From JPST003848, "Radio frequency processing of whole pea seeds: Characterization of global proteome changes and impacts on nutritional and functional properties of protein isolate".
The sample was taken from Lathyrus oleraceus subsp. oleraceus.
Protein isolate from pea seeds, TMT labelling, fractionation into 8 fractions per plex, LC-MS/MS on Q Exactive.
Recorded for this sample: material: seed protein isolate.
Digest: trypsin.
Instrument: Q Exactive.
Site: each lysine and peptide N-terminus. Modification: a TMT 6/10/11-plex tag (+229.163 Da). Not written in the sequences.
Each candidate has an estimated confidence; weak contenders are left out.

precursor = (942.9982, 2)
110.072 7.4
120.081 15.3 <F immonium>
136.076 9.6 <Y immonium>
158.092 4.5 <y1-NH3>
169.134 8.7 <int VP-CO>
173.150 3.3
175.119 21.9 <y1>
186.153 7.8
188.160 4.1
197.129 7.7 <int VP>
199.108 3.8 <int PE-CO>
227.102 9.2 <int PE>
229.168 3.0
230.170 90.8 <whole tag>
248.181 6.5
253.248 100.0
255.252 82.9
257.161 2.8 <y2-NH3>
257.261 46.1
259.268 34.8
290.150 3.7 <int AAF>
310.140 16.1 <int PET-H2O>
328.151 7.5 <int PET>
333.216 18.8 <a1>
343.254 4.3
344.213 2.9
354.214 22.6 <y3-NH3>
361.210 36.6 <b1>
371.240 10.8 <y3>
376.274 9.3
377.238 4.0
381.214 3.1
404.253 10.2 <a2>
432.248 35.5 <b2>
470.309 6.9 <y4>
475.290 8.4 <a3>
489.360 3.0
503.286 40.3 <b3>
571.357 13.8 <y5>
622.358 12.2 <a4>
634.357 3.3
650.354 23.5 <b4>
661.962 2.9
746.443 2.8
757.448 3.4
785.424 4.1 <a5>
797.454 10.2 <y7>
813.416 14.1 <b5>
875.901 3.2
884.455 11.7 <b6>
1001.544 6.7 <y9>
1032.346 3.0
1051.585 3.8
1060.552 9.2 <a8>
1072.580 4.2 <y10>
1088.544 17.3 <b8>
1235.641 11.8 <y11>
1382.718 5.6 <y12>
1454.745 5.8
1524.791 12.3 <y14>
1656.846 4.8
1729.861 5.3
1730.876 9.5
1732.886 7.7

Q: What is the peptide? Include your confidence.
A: MAAFYAGFPETVPVR
Match probability: 99%

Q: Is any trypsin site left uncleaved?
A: It has none.

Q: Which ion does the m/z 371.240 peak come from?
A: m/z 371.240 corresponds to y3, i.e. the last 3 residues (PVR), charge 1+.

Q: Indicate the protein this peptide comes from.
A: acetyl-CoA C-acyltransferase (KIW84_061310, A0A9D4W455, Pisum sativum), residues 121 to 135.

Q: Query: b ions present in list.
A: b1, b2, b3, b4, b5, b6 and b8.